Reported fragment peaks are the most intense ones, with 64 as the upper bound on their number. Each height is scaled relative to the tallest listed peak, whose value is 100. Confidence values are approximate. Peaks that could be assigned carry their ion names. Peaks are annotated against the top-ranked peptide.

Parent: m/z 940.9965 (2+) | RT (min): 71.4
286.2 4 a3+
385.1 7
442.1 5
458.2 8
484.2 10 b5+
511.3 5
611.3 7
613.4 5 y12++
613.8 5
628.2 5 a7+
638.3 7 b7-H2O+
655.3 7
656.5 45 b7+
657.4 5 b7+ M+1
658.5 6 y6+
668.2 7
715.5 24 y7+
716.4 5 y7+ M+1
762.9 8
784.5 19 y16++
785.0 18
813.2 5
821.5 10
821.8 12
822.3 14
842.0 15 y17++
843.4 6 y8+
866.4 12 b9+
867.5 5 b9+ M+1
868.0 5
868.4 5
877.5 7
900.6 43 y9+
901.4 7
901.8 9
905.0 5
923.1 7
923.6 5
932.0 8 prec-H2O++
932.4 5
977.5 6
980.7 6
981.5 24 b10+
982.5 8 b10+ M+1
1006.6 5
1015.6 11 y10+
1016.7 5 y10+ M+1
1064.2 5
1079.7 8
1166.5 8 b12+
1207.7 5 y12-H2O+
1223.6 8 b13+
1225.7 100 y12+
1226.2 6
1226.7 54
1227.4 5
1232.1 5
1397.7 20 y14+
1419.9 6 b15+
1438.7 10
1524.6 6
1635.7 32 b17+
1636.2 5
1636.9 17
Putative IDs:
  VVDGLGDPIDGKGPVTDVK [99%]
Modified residues: none | Chemical formula: C82H137N21O29 | Calculated monoisotopic mass: 1879.9891 Da | Precursor error: -5.7 ppm | Share of listed intensity explained: 59% | Organism: Prymnesium parvum | Precursor neutral mass: 1879.978 Da | Stretches of unproven order: G4-L5, G6-D7, P8-I9, P14-V15, T16-D17, V18-K19

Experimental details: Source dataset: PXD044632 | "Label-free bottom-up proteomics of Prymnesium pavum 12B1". Origin (species): Prymnesium parvum. Experimental condition: strain: 12B1; material: lyophilized cell pellet; extract: tryptic peptides (urea/SDS lysate). The peptides come from proteins digested with trypsin. Mass spectrometer: Orbitrap Fusion. Fragmentation method: CID. MS2 resolution: low (0.5 m/z tolerance).